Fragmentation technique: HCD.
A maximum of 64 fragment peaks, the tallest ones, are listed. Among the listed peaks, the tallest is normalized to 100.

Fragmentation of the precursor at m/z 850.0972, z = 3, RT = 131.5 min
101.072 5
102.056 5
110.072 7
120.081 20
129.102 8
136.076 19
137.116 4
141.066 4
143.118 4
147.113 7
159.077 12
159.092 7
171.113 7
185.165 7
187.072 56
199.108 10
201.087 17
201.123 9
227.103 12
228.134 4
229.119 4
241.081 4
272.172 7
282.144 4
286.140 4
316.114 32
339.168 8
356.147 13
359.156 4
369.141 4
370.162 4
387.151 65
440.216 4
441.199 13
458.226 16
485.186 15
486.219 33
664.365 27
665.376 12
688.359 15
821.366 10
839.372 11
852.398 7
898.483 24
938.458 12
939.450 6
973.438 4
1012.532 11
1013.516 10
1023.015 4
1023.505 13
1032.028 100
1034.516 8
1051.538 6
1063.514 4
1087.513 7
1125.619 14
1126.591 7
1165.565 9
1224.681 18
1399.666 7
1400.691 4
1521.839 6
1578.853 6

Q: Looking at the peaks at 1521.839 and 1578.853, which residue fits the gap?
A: The two peaks differ by 57.014; this matches glycine (G), residue mass 57.021.

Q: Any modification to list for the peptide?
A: No modifications to list.

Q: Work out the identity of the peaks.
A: 147.11 -> y1 +K, 664.37 -> y6, 898.48 -> y8 +PH, 1012.53 -> y9 +N, 1125.62 -> y10 +L, 1224.68 -> y11 +V, 1521.84 -> y14 +PTV, 1578.85 -> y15 +G, 1032.03 -> y19^2, 187.07 -> b2 +GE, 316.11 -> b3 +E, 387.15 -> b4 +A, 486.22 -> b5 +V, 129.10 -> y1-H2O, 1023.02 -> y19-H2O^2, 1023.51 -> y19-NH3^2, 369.14 -> b4-H2O, 159.08 -> a2, 359.16 -> a4, 458.23 -> a5, 143.12 -> int(AV-CO), 171.11 -> int(AV), 199.11 -> int(PT), 201.09 -> int(EA), 201.12 -> int(TV), 227.10 -> int(PE), 228.13 -> int(LN), 356.15 -> int(PEE), 485.19 -> int(PEEE), 102.06 -> E immonium, 110.07 -> H immonium, 136.08 -> Y immonium

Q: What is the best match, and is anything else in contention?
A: GEEAVPEEEGPTVVLNPHPSLGYK, probability 0.99

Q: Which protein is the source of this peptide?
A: Chromogranin-A (CHGA, P10645), residues 240 to 263.

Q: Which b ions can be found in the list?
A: b2, b3, b4 and b5.

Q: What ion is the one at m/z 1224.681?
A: Peak m/z 1224.681 -> y11: the last 11 residues (VLNPHPSLGYK), charge 1+.

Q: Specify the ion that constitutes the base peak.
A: At m/z 1032.028 the ion is y19^2, which denotes the last 19 residues (PEEEGPTVVLNPHPSLGYK), charge 2+.